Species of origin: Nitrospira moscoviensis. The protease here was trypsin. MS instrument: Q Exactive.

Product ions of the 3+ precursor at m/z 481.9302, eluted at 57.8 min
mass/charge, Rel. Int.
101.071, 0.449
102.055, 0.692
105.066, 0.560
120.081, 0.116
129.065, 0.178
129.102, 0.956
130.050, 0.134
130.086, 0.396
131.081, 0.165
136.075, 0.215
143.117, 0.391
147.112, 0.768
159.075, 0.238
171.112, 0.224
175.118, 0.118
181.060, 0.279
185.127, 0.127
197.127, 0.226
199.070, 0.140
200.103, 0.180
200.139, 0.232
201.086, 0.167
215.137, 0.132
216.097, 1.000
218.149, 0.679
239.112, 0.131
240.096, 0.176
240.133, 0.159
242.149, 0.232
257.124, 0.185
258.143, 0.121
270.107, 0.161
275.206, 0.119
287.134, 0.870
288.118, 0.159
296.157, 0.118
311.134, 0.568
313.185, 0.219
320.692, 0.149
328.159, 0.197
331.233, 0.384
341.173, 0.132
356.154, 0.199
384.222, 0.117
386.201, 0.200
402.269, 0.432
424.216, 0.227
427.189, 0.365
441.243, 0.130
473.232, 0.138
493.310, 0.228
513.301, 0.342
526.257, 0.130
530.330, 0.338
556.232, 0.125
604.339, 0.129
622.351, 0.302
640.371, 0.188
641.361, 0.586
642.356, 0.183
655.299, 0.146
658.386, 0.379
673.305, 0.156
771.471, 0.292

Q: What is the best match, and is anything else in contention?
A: SQAVSAEIQQALAK
Estimated confidence: confident

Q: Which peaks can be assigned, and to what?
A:
* 216.097 = b2
* 129.102 = y1-H2O
* 287.134 = b3
* 147.112 = y1
* 102.055 = imm E
* 218.149 = y2
* 641.361 = y6-NH3
* 101.071 = imm Q
* 402.269 = y4
* 130.086 = y1-NH3
* 143.117 = internal AV-CO
* 331.233 = y3
* 658.386 = y6
* 513.301 = y5-NH3
* 530.330 = y5
* 771.471 = y7
* 159.075 = internal SA
* 242.149 = internal IQ
* 200.139 = y2-H2O
* 171.112 = internal AV
* 313.185 = internal QAL
* 386.201 = b4
* 328.159 = internal QQA
* 257.124 = internal QQ
* 200.103 = internal QA
* 201.086 = internal AE
* 131.081 = internal SA-CO
* 270.107 = b3-NH3
* 240.133 = internal AVS-H2O
* 288.118 = internal SAE
* 655.299 = b7-H2O
* 199.070 = b2-NH3
* 473.232 = b5
* 441.243 = internal IQQA
* 526.257 = b6-H2O
* 185.127 = internal AL
* 258.143 = internal AVS
* 384.222 = internal QALA